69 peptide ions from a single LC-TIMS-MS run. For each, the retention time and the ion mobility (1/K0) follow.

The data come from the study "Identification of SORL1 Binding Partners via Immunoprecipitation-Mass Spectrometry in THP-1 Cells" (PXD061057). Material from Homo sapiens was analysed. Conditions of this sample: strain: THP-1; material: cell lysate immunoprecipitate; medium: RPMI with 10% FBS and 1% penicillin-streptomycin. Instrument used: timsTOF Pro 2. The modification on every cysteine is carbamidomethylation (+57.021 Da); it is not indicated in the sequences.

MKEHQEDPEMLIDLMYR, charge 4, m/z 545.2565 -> 1/K0 0.818, RT 54.5 min
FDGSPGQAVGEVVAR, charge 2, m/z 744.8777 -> 1/K0 0.989, RT 39.8 min
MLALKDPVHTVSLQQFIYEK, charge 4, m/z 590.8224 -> 1/K0 0.817, RT 56.8 min
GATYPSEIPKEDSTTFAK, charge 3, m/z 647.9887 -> 1/K0 0.855, RT 35.5 min
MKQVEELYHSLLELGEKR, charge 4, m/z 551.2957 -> 1/K0 0.802, RT 55.4 min
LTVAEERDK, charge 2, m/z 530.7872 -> 1/K0 0.860, RT 12.7 min
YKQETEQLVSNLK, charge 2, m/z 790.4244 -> 1/K0 1.013, RT 30.0 min
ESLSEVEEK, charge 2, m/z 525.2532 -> 1/K0 0.861, RT 21.1 min
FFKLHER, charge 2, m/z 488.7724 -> 1/K0 0.836, RT 17.2 min
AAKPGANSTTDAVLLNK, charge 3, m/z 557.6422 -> 1/K0 0.795, RT 25.4 min
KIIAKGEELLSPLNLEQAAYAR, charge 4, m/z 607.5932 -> 1/K0 0.879, RT 51.9 min
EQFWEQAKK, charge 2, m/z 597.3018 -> 1/K0 0.893, RT 23.4 min
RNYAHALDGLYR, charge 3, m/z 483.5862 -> 1/K0 0.800, RT 29.8 min
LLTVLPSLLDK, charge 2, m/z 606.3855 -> 1/K0 0.933, RT 61.5 min
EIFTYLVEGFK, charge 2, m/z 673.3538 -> 1/K0 0.946, RT 64.5 min
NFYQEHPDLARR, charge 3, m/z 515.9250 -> 1/K0 0.775, RT 23.9 min
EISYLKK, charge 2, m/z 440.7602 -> 1/K0 0.777, RT 16.2 min
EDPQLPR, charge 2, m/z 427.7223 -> 1/K0 0.754, RT 21.4 min
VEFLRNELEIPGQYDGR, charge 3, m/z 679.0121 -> 1/K0 0.871, RT 51.3 min
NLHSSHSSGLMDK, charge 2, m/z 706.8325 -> 1/K0 0.972, RT 11.4 min
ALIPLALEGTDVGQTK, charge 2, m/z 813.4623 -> 1/K0 1.049, RT 56.2 min
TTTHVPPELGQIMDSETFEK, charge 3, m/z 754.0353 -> 1/K0 0.880, RT 52.4 min
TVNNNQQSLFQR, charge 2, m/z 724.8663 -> 1/K0 0.958, RT 26.5 min
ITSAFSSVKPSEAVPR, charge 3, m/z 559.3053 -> 1/K0 0.792, RT 35.0 min
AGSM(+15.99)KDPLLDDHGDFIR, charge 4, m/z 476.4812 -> 1/K0 0.794, RT 37.7 min
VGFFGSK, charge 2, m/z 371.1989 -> 1/K0 0.704, RT 30.1 min
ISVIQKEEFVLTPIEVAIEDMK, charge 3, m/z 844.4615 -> 1/K0 0.969, RT 67.6 min
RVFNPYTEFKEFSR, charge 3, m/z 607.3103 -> 1/K0 0.879, RT 44.6 min
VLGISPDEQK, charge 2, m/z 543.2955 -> 1/K0 0.889, RT 28.9 min
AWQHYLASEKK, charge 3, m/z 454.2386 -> 1/K0 0.739, RT 19.5 min
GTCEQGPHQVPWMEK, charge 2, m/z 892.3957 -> 1/K0 1.066, RT 30.6 min
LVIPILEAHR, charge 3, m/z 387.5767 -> 1/K0 0.739, RT 48.3 min
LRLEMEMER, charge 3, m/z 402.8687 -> 1/K0 0.719, RT 33.5 min
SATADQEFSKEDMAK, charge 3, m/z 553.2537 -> 1/K0 0.860, RT 22.6 min
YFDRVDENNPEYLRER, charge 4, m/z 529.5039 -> 1/K0 0.789, RT 32.9 min
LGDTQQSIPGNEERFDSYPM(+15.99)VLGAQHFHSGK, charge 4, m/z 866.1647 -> 1/K0 0.988, RT 44.1 min
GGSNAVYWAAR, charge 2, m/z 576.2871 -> 1/K0 0.870, RT 29.6 min
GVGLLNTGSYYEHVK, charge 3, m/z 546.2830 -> 1/K0 0.829, RT 39.8 min
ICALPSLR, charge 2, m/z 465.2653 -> 1/K0 0.830, RT 37.3 min
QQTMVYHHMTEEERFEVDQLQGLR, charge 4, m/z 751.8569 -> 1/K0 0.958, RT 44.7 min
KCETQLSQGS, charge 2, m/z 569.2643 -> 1/K0 0.854, RT 11.5 min
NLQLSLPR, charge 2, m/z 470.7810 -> 1/K0 0.805, RT 41.3 min
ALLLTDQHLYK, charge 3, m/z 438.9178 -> 1/K0 0.741, RT 38.7 min
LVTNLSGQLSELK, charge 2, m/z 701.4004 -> 1/K0 0.948, RT 46.7 min
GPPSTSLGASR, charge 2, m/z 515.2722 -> 1/K0 0.814, RT 17.9 min
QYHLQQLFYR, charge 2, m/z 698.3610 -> 1/K0 0.958, RT 41.1 min
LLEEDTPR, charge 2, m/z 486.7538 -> 1/K0 0.832, RT 23.2 min
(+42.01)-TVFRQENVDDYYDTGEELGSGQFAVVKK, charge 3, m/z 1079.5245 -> 1/K0 1.187, RT 57.4 min
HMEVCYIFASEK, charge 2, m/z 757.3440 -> 1/K0 1.001, RT 41.1 min
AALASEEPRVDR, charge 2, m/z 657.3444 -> 1/K0 0.953, RT 21.4 min
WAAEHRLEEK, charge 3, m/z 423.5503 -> 1/K0 0.705, RT 15.2 min
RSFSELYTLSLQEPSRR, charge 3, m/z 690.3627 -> 1/K0 0.932, RT 43.4 min
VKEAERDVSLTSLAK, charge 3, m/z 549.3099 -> 1/K0 0.804, RT 27.0 min
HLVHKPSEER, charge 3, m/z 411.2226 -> 1/K0 0.727, RT 2.5 min
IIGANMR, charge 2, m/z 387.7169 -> 1/K0 0.740, RT 20.4 min
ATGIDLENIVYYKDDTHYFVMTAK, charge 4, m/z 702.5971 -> 1/K0 0.929, RT 59.8 min
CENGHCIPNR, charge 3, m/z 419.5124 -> 1/K0 0.762, RT 11.2 min
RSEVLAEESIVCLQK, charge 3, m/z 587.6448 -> 1/K0 0.871, RT 41.1 min
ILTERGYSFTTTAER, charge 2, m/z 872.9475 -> 1/K0 1.062, RT 34.0 min
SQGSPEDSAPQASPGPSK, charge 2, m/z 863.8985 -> 1/K0 1.013, RT 18.7 min
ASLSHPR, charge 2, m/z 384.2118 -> 1/K0 0.737, RT 1.1 min
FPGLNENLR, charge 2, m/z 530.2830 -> 1/K0 0.861, RT 39.4 min
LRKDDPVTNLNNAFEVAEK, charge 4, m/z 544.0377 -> 1/K0 0.841, RT 42.3 min
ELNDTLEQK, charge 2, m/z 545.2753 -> 1/K0 0.839, RT 22.2 min
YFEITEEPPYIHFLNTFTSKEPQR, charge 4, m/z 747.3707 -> 1/K0 0.901, RT 64.6 min
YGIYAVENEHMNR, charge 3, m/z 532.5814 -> 1/K0 0.830, RT 31.6 min
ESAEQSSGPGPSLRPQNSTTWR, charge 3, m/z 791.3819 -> 1/K0 0.898, RT 31.1 min
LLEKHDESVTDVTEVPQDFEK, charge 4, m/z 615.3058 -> 1/K0 0.902, RT 42.6 min
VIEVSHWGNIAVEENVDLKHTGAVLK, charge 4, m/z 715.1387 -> 1/K0 0.910, RT 50.1 min